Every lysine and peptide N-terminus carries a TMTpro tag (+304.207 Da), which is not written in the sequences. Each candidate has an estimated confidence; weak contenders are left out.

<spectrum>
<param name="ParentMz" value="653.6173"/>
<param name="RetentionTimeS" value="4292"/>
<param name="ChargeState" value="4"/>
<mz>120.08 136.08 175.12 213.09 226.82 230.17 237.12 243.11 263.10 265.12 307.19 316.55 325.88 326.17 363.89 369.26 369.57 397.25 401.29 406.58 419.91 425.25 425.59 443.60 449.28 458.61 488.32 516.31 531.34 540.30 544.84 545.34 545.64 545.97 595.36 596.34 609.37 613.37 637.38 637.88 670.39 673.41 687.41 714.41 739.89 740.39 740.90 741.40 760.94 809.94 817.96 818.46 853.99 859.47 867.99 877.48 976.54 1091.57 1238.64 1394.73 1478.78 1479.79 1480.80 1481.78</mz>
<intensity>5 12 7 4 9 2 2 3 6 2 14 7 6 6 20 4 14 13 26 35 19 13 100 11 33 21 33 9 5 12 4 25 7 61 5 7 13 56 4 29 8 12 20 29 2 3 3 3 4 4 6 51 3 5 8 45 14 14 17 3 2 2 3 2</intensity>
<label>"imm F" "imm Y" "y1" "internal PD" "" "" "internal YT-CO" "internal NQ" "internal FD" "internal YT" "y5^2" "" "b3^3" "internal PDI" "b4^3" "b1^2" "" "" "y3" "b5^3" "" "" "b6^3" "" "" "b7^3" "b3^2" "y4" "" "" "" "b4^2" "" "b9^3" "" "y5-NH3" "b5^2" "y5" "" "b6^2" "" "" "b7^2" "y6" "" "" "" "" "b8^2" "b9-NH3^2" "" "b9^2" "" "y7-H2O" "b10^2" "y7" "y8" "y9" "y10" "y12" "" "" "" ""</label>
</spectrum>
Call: KTHNQGVFDVYTPDILR - 99%
PTMs: only the fixed ones | Molecular formula: C106[13C]14H189N27[15N]4O33 | Precursor mass error: -0.5 ppm | Order not fixed by the main ion series: T2-H3

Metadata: Proteins were proteolysed with trypsin. Instrument: Orbitrap Fusion Lumos.